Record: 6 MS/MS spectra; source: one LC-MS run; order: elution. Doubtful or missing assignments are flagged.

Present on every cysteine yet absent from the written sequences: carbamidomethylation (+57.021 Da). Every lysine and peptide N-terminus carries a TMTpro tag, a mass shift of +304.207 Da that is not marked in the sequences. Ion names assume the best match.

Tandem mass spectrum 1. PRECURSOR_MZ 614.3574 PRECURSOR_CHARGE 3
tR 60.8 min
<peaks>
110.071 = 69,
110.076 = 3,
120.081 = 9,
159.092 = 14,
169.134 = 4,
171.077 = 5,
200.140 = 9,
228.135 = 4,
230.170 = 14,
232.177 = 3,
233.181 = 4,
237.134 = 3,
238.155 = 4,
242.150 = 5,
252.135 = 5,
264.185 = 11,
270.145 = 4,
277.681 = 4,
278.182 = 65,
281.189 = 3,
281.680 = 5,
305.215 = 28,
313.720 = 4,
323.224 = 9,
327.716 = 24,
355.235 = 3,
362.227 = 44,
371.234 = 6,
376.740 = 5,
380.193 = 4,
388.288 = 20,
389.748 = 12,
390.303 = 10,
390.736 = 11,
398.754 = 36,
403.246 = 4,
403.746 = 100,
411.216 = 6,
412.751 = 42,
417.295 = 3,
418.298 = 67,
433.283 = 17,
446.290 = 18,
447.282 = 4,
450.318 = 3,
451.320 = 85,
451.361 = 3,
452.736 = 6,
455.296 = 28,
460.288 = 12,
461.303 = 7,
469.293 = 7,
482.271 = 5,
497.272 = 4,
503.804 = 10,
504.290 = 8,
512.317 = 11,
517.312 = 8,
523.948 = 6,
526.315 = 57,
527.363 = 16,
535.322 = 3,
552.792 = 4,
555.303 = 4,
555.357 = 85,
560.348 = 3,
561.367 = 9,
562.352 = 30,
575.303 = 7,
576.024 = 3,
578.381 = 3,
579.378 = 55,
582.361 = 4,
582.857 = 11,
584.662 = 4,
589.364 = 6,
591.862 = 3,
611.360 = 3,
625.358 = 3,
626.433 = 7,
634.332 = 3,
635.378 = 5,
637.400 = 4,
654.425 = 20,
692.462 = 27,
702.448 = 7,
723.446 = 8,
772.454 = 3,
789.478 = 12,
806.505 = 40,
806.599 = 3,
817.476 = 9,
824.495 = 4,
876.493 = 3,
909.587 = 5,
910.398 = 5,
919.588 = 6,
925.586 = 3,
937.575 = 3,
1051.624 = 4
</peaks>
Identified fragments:
| m/z | ion |
|---|---|
| 451.320 | y1 +K |
| 579.378 | y2 +Q |
| 692.462 | y3 +L |
| 806.505 | y4 +N |
| 919.588 | y5 +I |
| 418.298 | b1 +L |
| 555.357 | b2 +H |
| 278.182 | b2^2 |
| 654.425 | b3 +V |
| 327.716 | b3^2 |
| 411.216 | b4^2 +S(ph) |
| 575.303 | b7^2 +TIN |
| 561.367 | y2-H2O |
| 562.352 | y2-NH3 |
| 281.680 | y2-NH3^2 |
| 789.478 | y4-NH3 |
| 723.446 | b4-H3PO4 |
| 362.227 | b4-H3PO4^2 |
| 824.495 | b5-H3PO4 |
| 412.751 | b5-H3PO4^2 |
| 452.736 | b5-H2O^2 |
| 937.575 | b6-H3PO4 |
| 469.293 | b6-H3PO4^2 |
| 1051.624 | b7-H3PO4 |
| 526.315 | b7-H3PO4^2 |
| 582.857 | b8-H3PO4^2 |
| 390.303 | a1 |
| 527.363 | a2 |
| 626.433 | a3 |
| 200.140 | internal-IN-CO |
| 228.135 | internal-IN |
| 237.134 | internal-HV |
| 242.150 | internal-LQ |
| 110.071 | immonium H |
| 305.215 | tag ion |
Assignment: LHVS(ph)TINLQK (confidence 0.98)
Matched intensity: 62% | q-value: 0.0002 | Protein: Serine/threonine-protein kinase mTOR (MTOR, P42345) | Position in protein: 1258-1267 | Precursor neutral mass: 1840.050 Da

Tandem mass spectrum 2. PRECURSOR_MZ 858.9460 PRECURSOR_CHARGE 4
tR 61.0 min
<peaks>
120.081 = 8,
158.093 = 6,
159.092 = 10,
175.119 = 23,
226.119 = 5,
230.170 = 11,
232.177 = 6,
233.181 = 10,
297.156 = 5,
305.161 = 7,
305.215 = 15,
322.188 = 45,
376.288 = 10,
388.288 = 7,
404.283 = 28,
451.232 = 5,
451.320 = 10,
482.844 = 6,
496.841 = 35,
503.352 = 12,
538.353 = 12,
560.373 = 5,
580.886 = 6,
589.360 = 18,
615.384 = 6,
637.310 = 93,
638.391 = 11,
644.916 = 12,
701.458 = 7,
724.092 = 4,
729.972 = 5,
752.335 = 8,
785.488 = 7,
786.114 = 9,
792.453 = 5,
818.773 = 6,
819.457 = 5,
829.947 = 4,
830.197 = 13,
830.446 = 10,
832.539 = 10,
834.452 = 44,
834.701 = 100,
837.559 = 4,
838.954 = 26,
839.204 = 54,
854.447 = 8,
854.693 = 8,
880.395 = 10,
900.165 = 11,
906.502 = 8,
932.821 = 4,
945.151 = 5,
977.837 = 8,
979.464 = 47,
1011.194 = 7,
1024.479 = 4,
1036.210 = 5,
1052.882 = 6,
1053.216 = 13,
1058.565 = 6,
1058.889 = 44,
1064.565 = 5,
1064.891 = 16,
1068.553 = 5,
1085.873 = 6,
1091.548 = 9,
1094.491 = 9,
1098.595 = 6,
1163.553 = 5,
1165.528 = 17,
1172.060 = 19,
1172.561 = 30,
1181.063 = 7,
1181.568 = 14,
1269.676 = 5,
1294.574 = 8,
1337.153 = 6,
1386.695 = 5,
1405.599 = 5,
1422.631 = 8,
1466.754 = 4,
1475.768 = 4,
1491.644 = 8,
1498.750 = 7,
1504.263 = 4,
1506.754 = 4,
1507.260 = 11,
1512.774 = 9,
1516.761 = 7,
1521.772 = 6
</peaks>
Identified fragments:
| m/z | ion |
|---|---|
| 175.119 | y1 +R |
| 322.188 | y2 +F |
| 451.232 | y3 +E |
| 226.119 | y3^2 |
| 637.310 | y4 +W |
| 752.335 | y5 +D |
| 880.395 | y6 +Q |
| 979.464 | y7 +V |
| 1094.491 | y8 +D |
| 1165.528 | y9 +A |
| 1294.574 | y10 +E |
| 1422.631 | y11 +Q |
| 404.283 | b1 +V |
| 503.352 | b2 +V |
| 560.373 | b3 +G |
| 496.841 | b4^2 +K |
| 580.886 | b6^2 +PA |
| 644.916 | b7^2 +Q |
| 701.458 | b8^2 +L |
| 729.972 | b9^2 +G |
| 615.384 | b12^3 +TQR |
| 818.773 | b17^3 |
| 932.821 | b20^3 +VQD |
| 158.093 | y1-NH3 |
| 305.161 | y2-NH3 |
| 1405.599 | y11-NH3 |
| 1491.644 | y12-H3PO4 |
| 1172.060 | y20-H3PO4^2 |
| 376.288 | a1 |
| 834.452 | prec-H3PO4^4 |
| 854.447 | prec-H2O^4 |
| 854.693 | prec-NH3^4 |
| 297.156 | internal-PAQ |
| 120.081 | immonium F |
| 159.092 | immonium W |
| 305.215 | tag ion |
| 834.701 | prec-H3PO4^4 iso1 |
| 1172.561 | y20-H3PO4^2 iso1 |
Assignment: VVGKPAQLGTQRS(ph)QEADVQDWEFR (confidence 0.90); or VVGKPAQLGT(ph)QRSQEADVQDWEFR (confidence 0.10)
The peaks do not settle the modification site.
Matched intensity: 58% | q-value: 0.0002 | Protein: 182 kDa tankyrase-1-binding protein (TNKS1BP1, Q9C0C2) | Position in protein: 824-847 | Precursor neutral mass: 3431.755 Da

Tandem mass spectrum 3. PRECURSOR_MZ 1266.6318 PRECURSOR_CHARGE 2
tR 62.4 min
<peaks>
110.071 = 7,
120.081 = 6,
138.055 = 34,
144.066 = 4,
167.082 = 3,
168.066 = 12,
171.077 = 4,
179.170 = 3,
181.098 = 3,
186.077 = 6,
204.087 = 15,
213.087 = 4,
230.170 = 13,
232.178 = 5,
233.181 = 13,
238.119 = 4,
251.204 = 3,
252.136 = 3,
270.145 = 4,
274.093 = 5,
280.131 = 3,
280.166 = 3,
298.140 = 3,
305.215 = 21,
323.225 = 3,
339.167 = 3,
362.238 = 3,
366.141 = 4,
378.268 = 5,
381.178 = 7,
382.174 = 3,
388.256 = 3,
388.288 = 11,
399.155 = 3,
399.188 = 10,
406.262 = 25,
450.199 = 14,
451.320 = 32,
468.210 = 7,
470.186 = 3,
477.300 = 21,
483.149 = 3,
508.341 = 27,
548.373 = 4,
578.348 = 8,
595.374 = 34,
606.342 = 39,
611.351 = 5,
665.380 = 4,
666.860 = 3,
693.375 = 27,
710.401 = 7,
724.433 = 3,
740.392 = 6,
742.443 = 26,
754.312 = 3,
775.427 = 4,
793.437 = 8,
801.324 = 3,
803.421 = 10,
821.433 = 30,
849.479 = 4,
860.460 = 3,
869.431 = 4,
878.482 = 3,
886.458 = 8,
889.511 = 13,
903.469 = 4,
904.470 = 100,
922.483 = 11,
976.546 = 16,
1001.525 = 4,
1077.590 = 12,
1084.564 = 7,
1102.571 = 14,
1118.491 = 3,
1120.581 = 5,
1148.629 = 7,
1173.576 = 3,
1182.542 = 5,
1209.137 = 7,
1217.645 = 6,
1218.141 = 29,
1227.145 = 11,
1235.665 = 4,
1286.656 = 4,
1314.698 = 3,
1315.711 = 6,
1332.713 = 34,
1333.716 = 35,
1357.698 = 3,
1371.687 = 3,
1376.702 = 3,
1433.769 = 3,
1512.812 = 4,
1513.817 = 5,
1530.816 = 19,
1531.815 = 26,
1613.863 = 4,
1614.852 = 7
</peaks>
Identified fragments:
| m/z | ion |
|---|---|
| 451.320 | y1 +K |
| 508.341 | y2 +G |
| 595.374 | y3 +S |
| 742.443 | y4 +F |
| 889.511 | y5 +F |
| 976.546 | y6 +S |
| 1077.590 | y7 +T |
| 1148.629 | y8 +A |
| 1235.665 | y9 +S |
| 1332.713 | y10 +P |
| 666.860 | y10^2 |
| 1433.769 | y11 +T |
| 1530.816 | y12 +P |
| 406.262 | b1 +T |
| 477.300 | b2 +A |
| 606.342 | b3 +E |
| 693.375 | b4 +S |
| 821.433 | b5 +Q |
| 724.433 | y4-H2O |
| 1314.698 | y10-H2O |
| 1512.812 | y12-H2O |
| 1613.863 | y13-H3PO4 |
| 803.421 | b5-H2O |
| 904.470 | b6-H3PO4 |
| 1001.525 | b7-H3PO4 |
| 1102.571 | b8-H3PO4 |
| 1182.542 | b8-H2O |
| 1286.656 | b10-H3PO4 |
| 1357.698 | b11-H3PO4 |
| 378.268 | a1 |
| 578.348 | a3 |
| 665.380 | a4 |
| 793.437 | a5 |
| 1217.645 | prec-H3PO4^2 |
| 382.174 | internal-SFF |
| 120.081 | immonium F |
| 305.215 | tag ion |
| 1333.716 | y10 iso1 |
| 1513.817 | y12-H2O iso1 |
| 1531.815 | y12 iso1 |
Assignment: TAESQT(ph)PTPSATSFFSGK (confidence 0.90); or TAESQTPT(ph)PSATSFFSGK (confidence 0.10)
The peaks do not settle the modification site.
Matched intensity: 63% | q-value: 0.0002 | Protein: Double-stranded RNA-specific adenosine deaminase (ADAR, P55265) | Position in protein: 596-613 | Precursor neutral mass: 2531.249 Da

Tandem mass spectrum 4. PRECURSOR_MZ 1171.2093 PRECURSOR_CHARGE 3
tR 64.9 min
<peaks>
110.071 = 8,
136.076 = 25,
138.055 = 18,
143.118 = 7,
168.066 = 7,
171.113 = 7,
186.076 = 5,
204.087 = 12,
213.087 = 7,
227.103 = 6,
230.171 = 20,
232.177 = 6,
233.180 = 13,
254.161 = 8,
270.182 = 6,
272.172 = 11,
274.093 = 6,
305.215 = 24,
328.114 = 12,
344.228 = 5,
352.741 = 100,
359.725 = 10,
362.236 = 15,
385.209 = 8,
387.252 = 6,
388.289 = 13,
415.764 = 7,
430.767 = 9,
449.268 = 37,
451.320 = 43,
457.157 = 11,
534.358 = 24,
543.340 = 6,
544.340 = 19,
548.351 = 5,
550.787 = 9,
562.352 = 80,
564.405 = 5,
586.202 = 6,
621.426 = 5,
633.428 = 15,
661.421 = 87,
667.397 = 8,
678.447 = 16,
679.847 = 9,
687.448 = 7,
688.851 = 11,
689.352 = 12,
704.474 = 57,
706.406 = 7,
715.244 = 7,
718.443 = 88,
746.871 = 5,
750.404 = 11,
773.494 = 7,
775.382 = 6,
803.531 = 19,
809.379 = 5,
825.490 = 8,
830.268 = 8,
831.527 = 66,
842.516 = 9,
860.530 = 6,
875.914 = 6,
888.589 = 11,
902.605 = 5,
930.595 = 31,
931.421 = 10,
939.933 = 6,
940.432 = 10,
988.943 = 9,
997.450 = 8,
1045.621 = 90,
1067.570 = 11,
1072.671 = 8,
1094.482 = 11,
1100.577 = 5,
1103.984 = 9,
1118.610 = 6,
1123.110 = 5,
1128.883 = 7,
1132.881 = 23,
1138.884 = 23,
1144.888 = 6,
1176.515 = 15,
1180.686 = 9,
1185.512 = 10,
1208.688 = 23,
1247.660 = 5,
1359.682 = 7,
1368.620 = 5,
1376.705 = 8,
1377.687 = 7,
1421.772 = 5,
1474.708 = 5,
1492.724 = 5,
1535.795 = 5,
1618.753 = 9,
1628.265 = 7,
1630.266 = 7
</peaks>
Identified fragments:
| m/z | ion |
|---|---|
| 451.320 | y1 +K |
| 704.474 | y3 +PR |
| 352.741 | y3^2 |
| 362.236 | b1 +G |
| 449.268 | b2 +S |
| 562.352 | b3 +L |
| 661.421 | b4 +V |
| 718.443 | b5 +G |
| 831.527 | b6 +L |
| 930.595 | b7 +V |
| 1045.621 | b8 +D |
| 1208.688 | b9 +Y |
| 1535.795 | b12 +PDD |
| 687.448 | y3-NH3 |
| 344.228 | y3-NH3^2 |
| 773.494 | y4-H3PO4 |
| 387.252 | y4-H3PO4^2 |
| 860.530 | y5-H3PO4 |
| 430.767 | y5-H3PO4^2 |
| 1118.610 | y7-H3PO4 |
| 1247.660 | y8-H3PO4 |
| 1376.705 | y9-H3PO4 |
| 688.851 | y9-H3PO4^2 |
| 939.933 | y13-H3PO4^2 |
| 997.450 | y14-H3PO4^2 |
| 544.340 | b3-H2O |
| 534.358 | a3 |
| 633.428 | a4 |
| 803.531 | a6 |
| 902.605 | a7 |
| 1180.686 | a9 |
| 143.118 | internal-GL-CO |
| 171.113 | internal-GL |
| 213.087 | internal-PD |
| 254.161 | internal-PR |
| 270.182 | internal-LVG |
| 328.114 | internal-PDD |
| 385.209 | internal-GLVD |
| 457.157 | internal-PDDE |
| 586.202 | internal-PDDEE |
| 715.244 | internal-PDDEEE |
| 136.076 | immonium Y |
| 305.215 | tag ion |
| 689.352 | y9-H3PO4^2 iso1 |
| 940.432 | y13-H3PO4^2 iso1 |
Assignment: GSLVGLVDYPDDEEEDEEEESS(ph)PRK (confidence 0.99)
Matched intensity: 68% | Protein: Serine/threonine-protein phosphatase 4 regulatory subunit 3B (PPP4R3B, Q5MIZ7) | Position in protein: 819-843 | Precursor neutral mass: 3510.606 Da

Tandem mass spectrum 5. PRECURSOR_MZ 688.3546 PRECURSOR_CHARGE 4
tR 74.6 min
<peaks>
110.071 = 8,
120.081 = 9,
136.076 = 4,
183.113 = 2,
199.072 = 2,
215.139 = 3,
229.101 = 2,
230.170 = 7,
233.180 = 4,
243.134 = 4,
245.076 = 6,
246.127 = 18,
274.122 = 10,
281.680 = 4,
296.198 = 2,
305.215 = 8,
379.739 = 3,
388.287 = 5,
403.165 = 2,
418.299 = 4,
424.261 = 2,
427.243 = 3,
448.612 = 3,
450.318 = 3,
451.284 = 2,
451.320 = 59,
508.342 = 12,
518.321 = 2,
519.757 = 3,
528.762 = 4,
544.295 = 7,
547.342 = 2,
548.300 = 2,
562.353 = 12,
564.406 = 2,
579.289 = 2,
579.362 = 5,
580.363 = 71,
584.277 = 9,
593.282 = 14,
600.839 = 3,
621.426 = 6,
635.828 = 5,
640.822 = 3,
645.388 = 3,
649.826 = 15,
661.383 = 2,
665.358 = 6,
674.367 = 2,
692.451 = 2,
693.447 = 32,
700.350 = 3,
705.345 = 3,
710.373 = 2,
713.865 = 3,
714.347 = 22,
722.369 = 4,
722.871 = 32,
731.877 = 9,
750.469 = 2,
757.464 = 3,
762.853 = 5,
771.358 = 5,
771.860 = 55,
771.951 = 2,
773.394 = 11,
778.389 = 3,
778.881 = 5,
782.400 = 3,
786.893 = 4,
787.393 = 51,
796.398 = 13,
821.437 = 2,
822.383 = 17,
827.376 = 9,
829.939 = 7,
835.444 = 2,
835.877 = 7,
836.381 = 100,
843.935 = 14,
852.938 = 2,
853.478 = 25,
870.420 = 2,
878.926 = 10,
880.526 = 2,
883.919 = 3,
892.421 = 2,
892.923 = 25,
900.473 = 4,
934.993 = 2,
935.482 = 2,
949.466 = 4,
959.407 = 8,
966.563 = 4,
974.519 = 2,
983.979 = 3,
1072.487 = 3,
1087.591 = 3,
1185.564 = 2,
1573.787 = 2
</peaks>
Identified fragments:
| m/z | ion |
|---|---|
| 451.320 | y1 +K |
| 580.363 | y2 +E |
| 693.447 | y3 +L |
| 853.478 | y4 +C |
| 427.243 | y4^2 |
| 966.563 | y5 +L |
| 418.299 | b1 +L |
| 528.762 | b6^2 |
| 1185.564 | b7 +E |
| 593.282 | b7^2 |
| 649.826 | b8^2 +L |
| 714.347 | b9^2 +E |
| 771.860 | b10^2 +D |
| 836.381 | b11^2 +E |
| 892.923 | b12^2 +I |
| 949.466 | b13^2 +L |
| 562.353 | y2-H2O |
| 281.680 | y2-H2O^2 |
| 757.464 | b4-H3PO4 |
| 519.757 | b6-H2O^2 |
| 1087.591 | b7-H3PO4 |
| 544.295 | b7-H3PO4^2 |
| 584.277 | b7-H2O^2 |
| 600.839 | b8-H3PO4^2 |
| 640.822 | b8-H2O^2 |
| 665.358 | b9-H3PO4^2 |
| 705.345 | b9-H2O^2 |
| 722.871 | b10-H3PO4^2 |
| 762.853 | b10-H2O^2 |
| 1573.787 | b11-H3PO4 |
| 787.393 | b11-H3PO4^2 |
| 827.376 | b11-H2O^2 |
| 843.935 | b12-H3PO4^2 |
| 883.919 | b12-H2O^2 |
| 900.473 | b13-H3PO4^2 |
| 215.139 | internal-EL-CO |
| 243.134 | internal-EL |
| 245.076 | internal-ED |
| 246.127 | internal-LC-CO |
| 274.122 | internal-LC |
| 403.165 | internal-CLE |
| 305.215 | tag ion |
Assignment: LNRS(ph)NSELEDEILCLEK (confidence 0.55); or LNRSNS(ph)ELEDEILCLEK (confidence 0.45)
The peaks do not settle the modification site.
Precursor neutral mass: 2749.389 Da

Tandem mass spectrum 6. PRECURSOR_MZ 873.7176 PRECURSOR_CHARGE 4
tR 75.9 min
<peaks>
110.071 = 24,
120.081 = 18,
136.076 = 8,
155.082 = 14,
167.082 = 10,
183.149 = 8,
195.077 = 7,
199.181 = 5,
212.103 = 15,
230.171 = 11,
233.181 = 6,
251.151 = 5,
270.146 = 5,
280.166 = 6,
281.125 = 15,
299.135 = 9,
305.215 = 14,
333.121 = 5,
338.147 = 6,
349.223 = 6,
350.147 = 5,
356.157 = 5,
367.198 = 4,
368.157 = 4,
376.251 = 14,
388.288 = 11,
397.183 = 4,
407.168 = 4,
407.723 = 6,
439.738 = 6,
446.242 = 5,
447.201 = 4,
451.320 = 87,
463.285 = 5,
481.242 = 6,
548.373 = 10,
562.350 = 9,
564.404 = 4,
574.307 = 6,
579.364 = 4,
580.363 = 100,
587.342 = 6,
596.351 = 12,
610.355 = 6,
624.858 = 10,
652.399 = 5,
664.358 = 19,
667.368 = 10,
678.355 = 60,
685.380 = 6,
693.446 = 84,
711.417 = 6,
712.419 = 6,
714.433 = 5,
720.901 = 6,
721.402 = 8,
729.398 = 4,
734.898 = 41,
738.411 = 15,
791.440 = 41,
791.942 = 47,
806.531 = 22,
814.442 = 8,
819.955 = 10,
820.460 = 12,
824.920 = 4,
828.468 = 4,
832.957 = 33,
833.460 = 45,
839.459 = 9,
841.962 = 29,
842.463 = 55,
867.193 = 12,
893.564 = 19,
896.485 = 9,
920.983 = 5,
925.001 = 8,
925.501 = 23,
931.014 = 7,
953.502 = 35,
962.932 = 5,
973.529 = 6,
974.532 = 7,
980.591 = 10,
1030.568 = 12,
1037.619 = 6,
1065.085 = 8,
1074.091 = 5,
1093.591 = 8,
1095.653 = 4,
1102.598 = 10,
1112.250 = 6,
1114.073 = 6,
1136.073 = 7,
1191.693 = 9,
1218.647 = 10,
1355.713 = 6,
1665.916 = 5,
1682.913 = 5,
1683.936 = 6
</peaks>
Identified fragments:
| m/z | ion |
|---|---|
| 451.320 | y1 +K |
| 580.363 | y2 +E |
| 693.446 | y3 +L |
| 806.531 | y4 +L |
| 893.564 | y5 +S |
| 980.591 | y6 +S |
| 1037.619 | y7 +G |
| 1191.693 | y9 +PG |
| 596.351 | y9^2 |
| 624.858 | y10^2 +G |
| 376.251 | b1 +A |
| 463.285 | b2 +S |
| 610.355 | b3 +F |
| 667.368 | b4 +G |
| 738.411 | b5 +A |
| 839.459 | b6 +T |
| 896.485 | b7 +G |
| 953.502 | b8 +G |
| 1218.647 | b11 +PPA |
| 1355.713 | b12 +H |
| 678.355 | b12^2 |
| 734.898 | b13^2 +L |
| 791.440 | b14^2 +L |
| 1682.913 | b15 +T |
| 841.962 | b15^2 |
| 562.350 | y2-H2O |
| 587.342 | y9-H2O^2 |
| 832.957 | b15-H2O^2 |
| 925.001 | b17-H3PO4^2 |
| 973.529 | b18-H3PO4^2 |
| 925.501 | a8 |
| 155.082 | internal-GP |
| 212.103 | internal-GGP |
| 251.151 | internal-HL |
| 299.135 | internal-SGPG |
| 110.071 | immonium H |
| 120.081 | immonium F |
| 305.215 | tag ion |
| 791.942 | b14^2 iso1 |
| 833.460 | b15-H2O^2 iso1 |
| 842.463 | b15^2 iso1 |
Assignment: ASFGATGGPPAHLLTPS(ph)PLSGPGGSSLLEK (confidence 0.90); or ASFGATGGPPAHLLT(ph)PSPLSGPGGSSLLEK (confidence 0.05)
The peaks do not settle the modification site.
Matched intensity: 71% | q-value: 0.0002 | Protein: Histone-lysine N-methyltransferase 2D (KMT2D, O14686) | Position in protein: 3183-3212 | Precursor neutral mass: 3490.841 Da

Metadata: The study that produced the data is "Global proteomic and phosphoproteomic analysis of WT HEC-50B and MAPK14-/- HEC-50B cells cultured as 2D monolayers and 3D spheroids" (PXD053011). The biological source of the sample is Homo sapiens. Experimental condition: strain: HEC-50B; material: cells; time: 12 days culture; extract: phosphopeptides (Fe-NTA enrichment); mixed conditions: wild type and MAPK14 knockout, 2D monolayer and 3D spheroid; fraction: 3. Peptides were generated by digestion with trypsin. Note that the data were acquired on Orbitrap Exploris 480 with HCD fragmentation.